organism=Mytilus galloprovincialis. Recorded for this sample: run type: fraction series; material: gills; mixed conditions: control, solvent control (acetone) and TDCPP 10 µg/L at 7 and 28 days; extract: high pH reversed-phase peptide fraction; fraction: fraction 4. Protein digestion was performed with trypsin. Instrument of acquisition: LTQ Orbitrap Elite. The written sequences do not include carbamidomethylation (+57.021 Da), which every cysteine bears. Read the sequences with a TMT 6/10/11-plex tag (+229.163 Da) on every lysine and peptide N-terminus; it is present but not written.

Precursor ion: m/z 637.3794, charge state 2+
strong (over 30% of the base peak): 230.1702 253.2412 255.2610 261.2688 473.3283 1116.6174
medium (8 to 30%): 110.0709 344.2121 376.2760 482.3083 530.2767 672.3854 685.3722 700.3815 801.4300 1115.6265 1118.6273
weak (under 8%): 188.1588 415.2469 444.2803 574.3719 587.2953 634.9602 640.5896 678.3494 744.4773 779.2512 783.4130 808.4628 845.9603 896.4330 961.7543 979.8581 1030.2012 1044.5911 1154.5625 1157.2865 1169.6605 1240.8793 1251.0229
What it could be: {"NADGLTPK": "confident"}
Modified residues: only the fixed ones
Molecular formula: C50[13C]8H98N12[15N]2O17
Share of listed intensity explained: 33%
Observed mass: 1272.744 Da
Order not fixed by the main ion series: none
Labelled peaks: y1 (376.2760); y2 (473.3283); y3 (574.3719); y5 (744.4773); b1 (344.2121); b2 (415.2469); b3 (530.2767); b4 (587.2953); b5 (700.3815); b6 (801.4300); b6-H2O (783.4130); a5 (672.3854); intact tag (230.1702)